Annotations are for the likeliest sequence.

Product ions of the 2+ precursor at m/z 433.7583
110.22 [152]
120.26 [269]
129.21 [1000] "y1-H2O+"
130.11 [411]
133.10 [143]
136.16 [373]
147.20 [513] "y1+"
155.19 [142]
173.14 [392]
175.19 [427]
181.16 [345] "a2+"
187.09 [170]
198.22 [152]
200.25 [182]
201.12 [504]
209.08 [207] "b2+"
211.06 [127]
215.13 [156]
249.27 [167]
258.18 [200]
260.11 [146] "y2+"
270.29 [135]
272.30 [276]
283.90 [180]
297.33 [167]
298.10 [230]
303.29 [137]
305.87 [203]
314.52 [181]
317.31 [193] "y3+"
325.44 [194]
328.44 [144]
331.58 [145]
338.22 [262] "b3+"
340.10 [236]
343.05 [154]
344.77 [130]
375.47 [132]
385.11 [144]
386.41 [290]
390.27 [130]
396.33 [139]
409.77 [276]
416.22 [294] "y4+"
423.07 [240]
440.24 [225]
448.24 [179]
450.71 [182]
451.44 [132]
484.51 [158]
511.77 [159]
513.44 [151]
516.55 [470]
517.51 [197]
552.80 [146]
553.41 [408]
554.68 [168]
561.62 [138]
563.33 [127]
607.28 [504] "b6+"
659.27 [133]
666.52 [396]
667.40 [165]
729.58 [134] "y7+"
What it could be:
1. HAELVGLK - very high
PTMs: none | Chemical formula: C39H67N11O11 | Theoretical neutral mass: 865.5022 Da | Precursor error: -0.1 ppm | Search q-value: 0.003

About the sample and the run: The sample was taken from Methylorubrum extorquens PA1. Conditions of this sample: strain: PA1; material: bacterial cells. The proteins underwent trypsin digestion. Instrument used: Orbitrap Fusion. Fragmentation used: HCD. MS2 resolution: low (0.5 m/z tolerance).